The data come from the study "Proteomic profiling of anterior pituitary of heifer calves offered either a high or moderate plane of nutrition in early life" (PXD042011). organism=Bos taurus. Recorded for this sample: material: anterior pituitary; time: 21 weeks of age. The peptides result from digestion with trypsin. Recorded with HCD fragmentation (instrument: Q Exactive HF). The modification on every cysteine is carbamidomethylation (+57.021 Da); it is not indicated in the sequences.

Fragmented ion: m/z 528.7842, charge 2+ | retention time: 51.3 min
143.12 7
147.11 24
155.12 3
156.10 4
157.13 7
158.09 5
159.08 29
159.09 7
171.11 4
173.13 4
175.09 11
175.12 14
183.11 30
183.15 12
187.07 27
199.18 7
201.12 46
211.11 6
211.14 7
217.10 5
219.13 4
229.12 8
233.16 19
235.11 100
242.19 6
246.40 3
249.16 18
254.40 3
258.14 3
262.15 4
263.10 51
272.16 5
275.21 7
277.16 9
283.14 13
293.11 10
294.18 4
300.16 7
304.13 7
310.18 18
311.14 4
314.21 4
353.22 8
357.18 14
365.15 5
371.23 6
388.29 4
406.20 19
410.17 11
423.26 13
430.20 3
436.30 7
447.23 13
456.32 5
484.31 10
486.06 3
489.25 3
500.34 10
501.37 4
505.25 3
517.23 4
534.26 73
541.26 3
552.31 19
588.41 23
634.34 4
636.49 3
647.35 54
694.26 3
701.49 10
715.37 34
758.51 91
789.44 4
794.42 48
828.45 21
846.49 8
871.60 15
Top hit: EVLYELYK, firm
PTMs: none | Chemical formula: C51H77N9O15 | Calculated monoisotopic mass: 1055.5539 Da | Matched intensity: 17% | Bond coverage: 6 of 7 | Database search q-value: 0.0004
Marked peaks: y1 147.11; a2 201.12; b2-H2O 211.11; b2 229.12; y2 310.18; a3 314.21; y3 423.26; y4 552.31; y5 715.37; y6 828.45
Probable co-eluting peptide: DAIGISLLKK, charge 2, m/z 529.33; its peaks: b2 187.07; y2 275.21; b3 300.16; b4 357.18; y3 388.29; y4 501.37; y5 588.41; y6 701.49; y7 758.51; y8 871.60